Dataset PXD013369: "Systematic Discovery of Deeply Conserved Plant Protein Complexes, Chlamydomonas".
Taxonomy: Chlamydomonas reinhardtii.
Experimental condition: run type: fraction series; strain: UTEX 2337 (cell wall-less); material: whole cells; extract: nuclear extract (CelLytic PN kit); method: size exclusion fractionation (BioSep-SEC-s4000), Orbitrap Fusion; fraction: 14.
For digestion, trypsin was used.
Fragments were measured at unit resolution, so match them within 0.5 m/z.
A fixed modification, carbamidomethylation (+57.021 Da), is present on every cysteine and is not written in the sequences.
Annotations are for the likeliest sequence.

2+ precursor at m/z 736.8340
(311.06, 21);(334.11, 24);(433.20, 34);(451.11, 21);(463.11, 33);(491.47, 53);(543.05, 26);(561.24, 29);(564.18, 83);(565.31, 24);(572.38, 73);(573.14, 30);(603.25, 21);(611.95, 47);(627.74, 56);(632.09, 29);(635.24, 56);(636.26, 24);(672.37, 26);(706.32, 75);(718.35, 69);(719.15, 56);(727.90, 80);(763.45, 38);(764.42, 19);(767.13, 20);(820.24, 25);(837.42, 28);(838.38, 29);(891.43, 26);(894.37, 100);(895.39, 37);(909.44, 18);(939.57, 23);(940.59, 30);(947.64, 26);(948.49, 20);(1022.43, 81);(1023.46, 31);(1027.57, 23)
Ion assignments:
* 334.11 = b3-H2O
* 433.20 = b4-H2O
* 451.11 = b4
* 463.11 = y3
* 561.24 = b5-H2O
* 564.18 = y4
* 565.31 = y4 isotope
* 611.95 = y11++
* 635.24 = y5
* 706.32 = y6
* 727.90 = precursor-H2O++
* 820.24 = y7-NH3 or b8-H2O
* 837.42 = y7
* 838.38 = b8
* 891.43 = b9-H2O
* 894.37 = y8
* 895.39 = y8 isotope
* 909.44 = b9
* 1022.43 = y9
* 1023.46 = y9 isotope
Assignment: SYTVQGMAATCQR (confidence 0.99)
Molecular formula: C59H97N19O21S2; Monoisotopic mass: 1471.6548 Da; Intensity explained: 56%; Cleavages seen: 8 of 12; Protein match: Pherophorin domain-containing protein (CHLRE_14g612633v5, A0A2K3CXE4); Protein's organism: Chlamydomonas reinhardtii